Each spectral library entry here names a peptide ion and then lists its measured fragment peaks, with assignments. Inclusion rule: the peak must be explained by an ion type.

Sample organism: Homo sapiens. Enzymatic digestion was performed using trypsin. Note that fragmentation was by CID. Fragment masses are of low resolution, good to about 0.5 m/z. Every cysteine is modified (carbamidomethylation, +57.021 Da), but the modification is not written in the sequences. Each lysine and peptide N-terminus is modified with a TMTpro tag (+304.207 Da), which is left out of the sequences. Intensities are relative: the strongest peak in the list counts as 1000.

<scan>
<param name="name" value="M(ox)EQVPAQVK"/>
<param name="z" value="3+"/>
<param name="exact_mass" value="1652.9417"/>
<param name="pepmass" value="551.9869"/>
<mz>339.70 404.68 423.82 433.33 451.33 473.29 488.74 602.29 678.42 709.34 808.43 809.47 846.53 847.56 976.58</mz>
<rel_int>31 166 1000 63 460 30 34 442 48 67 845 227 166 53 25</rel_int>
<annotation>"y3²⁺" "b4²⁺" "y5²⁺" "y1-H2O" "y1" "y6²⁺" "b6²⁺" "b8²⁺ or y8²⁺" "y3" "b3" "b4" "b4 13C" "y5" "y5 13C" "b6"</annotation>
</scan>
P(correct): 99%

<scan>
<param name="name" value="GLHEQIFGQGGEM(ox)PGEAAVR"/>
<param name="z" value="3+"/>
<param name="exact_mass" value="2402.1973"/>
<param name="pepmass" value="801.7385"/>
<mz>435.21 475.32 491.82 565.31 602.34 612.40 657.83 686.37 699.37 700.33 714.95 779.39 846.35 852.86 982.55 1032.50 1065.53 1089.48 1274.54 1421.59</mz>
<rel_int>651 254 823 541 336 280 446 265 1000 301 284 391 276 667 220 424 215 558 463 299</rel_int>
<annotation>"b5²⁺" "b2" "b6²⁺" "b7²⁺" "y6" "b3" "b9²⁺" "b10²⁺" "y7" "y7 13C" "b11²⁺" "b12²⁺" "y8" "b13²⁺" "b6" "y10" "b18²⁺" "y11" "y13" "y14"</annotation>
</scan>
P(correct): 99%